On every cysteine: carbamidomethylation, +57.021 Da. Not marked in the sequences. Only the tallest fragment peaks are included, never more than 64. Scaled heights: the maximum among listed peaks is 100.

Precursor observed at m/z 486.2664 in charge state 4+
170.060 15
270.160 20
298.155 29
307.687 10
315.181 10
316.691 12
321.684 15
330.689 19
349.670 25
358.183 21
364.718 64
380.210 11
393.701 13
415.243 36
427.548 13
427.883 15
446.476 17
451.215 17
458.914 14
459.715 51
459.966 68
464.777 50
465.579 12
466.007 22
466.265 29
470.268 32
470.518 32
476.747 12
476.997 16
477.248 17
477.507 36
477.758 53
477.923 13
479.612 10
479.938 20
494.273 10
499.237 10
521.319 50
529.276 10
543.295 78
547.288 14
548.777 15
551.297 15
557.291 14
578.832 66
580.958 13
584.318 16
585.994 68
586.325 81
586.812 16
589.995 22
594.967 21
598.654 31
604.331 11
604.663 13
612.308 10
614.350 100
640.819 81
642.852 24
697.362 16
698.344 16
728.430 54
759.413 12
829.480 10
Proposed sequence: WKPVGM(+15.99)ADLVTPEQVKK
Chance of being right: 0.99
Molecular formula: C88H144N22O25S | Calculated mass: 1941.0394 Da | Explained intensity: 52% | Bond coverage: 10 of 16 | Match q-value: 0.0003 | Precursor neutral mass: 1941.036 Da
Peak labels: y11++ 614.350, y16+++ M+1 586.325, y15+++ 543.295, y16+++ 585.994, y10++ 578.832, y6++ 364.718, y6 728.430, y8++ 464.777, y9++ 521.319, y7++ 415.243, parent-CH4SO++++ M+1 470.518, parent-CH4SO++++ 470.268, b2-NH3 298.155, b6-NH3++ 349.670, b6++ 358.183, b8++ 451.215, b5-NH3 551.297, b10-NH3++ 548.777, y12+++ 458.914, b10++ 557.291, b7++ 393.701, y13+++ 477.923, y7 829.480, b2 315.181, b4-NH3 494.273

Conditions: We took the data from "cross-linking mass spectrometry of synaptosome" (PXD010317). Biological source: Mus musculus. The sample: run type: fraction series; strain: C57BL/6; material: hippocampus; extract: synaptosome fraction; treatment: DSSO cross-linking; fraction: SCX fraction 19. Protease: trypsin. Instrument = LTQ Orbitrap Elite; fragmentation = CID.